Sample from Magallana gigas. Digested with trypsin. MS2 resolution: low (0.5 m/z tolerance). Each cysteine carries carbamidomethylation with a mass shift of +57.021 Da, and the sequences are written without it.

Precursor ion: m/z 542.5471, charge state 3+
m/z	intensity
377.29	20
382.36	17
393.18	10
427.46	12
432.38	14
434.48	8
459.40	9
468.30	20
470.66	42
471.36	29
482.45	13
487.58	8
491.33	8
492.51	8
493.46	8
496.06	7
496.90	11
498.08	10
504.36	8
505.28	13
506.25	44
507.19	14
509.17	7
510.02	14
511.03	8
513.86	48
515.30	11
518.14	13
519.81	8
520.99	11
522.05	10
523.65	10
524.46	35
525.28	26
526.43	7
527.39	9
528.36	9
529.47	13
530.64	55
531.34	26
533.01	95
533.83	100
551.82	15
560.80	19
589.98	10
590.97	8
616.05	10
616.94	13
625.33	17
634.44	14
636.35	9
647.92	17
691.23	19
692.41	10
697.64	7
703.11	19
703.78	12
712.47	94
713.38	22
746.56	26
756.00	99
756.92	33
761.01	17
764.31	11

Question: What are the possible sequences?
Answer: SDDRCEGDGQEMAR - confident, 99%

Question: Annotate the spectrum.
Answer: y3 at 377.29; y8^2 at 432.38; b8^2 at 468.30; y9^2 or b9^2 at 496.90; y4 at 506.25; y4 13C at 507.19; y13^3 at 513.86; b10^2 at 560.80; b11^2 at 625.33; y5 at 634.44; y6 at 691.23; y6 13C at 692.41; y12^2 at 712.47